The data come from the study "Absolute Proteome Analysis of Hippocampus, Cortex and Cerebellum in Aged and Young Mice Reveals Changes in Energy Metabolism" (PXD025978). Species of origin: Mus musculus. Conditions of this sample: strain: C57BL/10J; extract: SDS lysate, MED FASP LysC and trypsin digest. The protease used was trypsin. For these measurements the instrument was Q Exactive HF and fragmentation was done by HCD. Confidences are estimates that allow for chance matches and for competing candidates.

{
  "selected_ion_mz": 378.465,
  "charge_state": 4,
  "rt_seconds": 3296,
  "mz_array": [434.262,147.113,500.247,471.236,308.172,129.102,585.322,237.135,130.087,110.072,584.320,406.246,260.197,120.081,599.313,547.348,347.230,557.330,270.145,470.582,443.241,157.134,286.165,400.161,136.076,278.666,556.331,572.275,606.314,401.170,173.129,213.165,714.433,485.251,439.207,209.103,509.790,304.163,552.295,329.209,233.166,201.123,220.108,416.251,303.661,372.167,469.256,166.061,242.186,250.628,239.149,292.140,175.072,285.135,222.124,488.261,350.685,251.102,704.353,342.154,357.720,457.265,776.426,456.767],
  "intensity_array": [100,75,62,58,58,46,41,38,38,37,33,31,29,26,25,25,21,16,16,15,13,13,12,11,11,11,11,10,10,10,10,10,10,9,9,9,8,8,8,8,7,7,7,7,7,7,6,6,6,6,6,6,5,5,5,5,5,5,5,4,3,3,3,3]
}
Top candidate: VREDVTPGHFILK (99%)
Modifications: none; Chemical formula: C69H111N19O19; Calculated monoisotopic mass: 1509.8304 Da; Intensity explained: 40%; Protein match: Protocadherin Fat 2 (Fat2, Q5F226); Location: 3022-3034; Organism: Mus musculus
Peaks accounted for: 110.072 (Imm-H), 120.081 (b2-NH3^2), 129.102 (y1-H2O), 130.087 (y1-NH3), 147.113 (y1), 239.149 (b2-NH3), 242.186 (y2-H2O), 250.628 (b4^2), 260.197 (y2), 292.140 (internal PGH), 329.209 (y5^2), 342.154 (internal GHF), 350.685 (b6^2), 357.720 (y6^2), 406.246 (y7^2), 439.207 (internal PGHF), 456.767 (y8^2), 457.265 (y8^2+i), 500.247 (b4), 552.295 (internal PGHFI), 599.313 (b5), 714.433 (y6)